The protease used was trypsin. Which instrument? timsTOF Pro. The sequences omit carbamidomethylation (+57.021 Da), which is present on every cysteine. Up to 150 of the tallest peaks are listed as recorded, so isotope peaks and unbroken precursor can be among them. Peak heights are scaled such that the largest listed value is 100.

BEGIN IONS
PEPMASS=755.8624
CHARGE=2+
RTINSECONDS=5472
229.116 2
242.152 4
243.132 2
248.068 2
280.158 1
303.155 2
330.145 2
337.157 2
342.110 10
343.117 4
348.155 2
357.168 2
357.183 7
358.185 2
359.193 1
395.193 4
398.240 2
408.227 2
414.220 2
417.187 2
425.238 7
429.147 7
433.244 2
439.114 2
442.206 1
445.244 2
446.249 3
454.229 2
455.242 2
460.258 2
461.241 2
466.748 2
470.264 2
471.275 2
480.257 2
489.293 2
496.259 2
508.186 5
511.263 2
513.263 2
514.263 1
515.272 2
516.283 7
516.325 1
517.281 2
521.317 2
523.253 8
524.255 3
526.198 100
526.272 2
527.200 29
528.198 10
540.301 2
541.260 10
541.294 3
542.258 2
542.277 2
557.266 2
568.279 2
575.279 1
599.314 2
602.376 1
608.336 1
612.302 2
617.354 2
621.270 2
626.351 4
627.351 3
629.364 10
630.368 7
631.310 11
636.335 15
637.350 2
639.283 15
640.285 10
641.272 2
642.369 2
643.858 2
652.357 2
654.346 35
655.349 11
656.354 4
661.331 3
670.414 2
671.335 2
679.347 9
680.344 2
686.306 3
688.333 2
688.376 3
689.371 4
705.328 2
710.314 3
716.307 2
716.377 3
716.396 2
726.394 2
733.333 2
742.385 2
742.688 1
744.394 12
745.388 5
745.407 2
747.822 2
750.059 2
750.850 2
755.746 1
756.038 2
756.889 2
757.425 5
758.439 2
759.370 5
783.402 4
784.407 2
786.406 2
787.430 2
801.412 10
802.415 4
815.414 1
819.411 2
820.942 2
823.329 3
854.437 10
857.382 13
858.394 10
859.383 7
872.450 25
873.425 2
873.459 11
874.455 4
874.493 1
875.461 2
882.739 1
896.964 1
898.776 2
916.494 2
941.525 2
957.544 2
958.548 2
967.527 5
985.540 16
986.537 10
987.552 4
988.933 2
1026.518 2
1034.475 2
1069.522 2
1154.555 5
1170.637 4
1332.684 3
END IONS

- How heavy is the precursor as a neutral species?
  1509.710 Da. Working: subtract the proton mass 1.00728 from the m/z, then multiply by 2.

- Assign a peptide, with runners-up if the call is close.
  1. GAIDPSIFALPSYC, 99%

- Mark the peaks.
  y2	342.110
y3	429.147
y4	526.198
y5	639.283
y6	710.314
y7	857.382
y10	1154.555
b3	242.152
b4	357.183
b5	454.229
b6	541.260
b7	654.346
b8	801.412
b9	872.450
b10	985.540
b13	1332.684
y4-H2O	508.186
y5-H2O	621.270
b6-H2O	523.253
b7-H2O	636.335
b8-H2O	783.402
b9-H2O	854.437
b10-H2O	967.527
a6	513.263
a7	626.351
a10	957.544
int ID	229.116
int PSY-H2O	330.145
int PSY	348.155
int PSIF	445.244
int LPSY	461.241
int PSIFA	516.283
int PSIFAL	629.364
y2 isotope	343.117
b4 isotope	358.185
a6 isotope	514.263
b6-H2O isotope	524.255
y4 isotope	527.200
a7 isotope	627.351
int PSIFAL isotope	630.368
y5 isotope	640.285
b7 isotope	655.349
b7 2nd isotope	656.354
b8-H2O isotope	784.407
b8 isotope	802.415
b9 isotope	873.459
b9 2nd isotope	874.455
b9 3rd isotope	875.461
b10 isotope	986.537

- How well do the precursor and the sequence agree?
  theoretical_mz=755.8660; error=-4.7 ppm.

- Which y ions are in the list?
  y2, y3, y4, y5, y6, y7 and y10.

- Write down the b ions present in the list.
  b3, b4, b5, b6, b7, b8, b9, b10 and b13.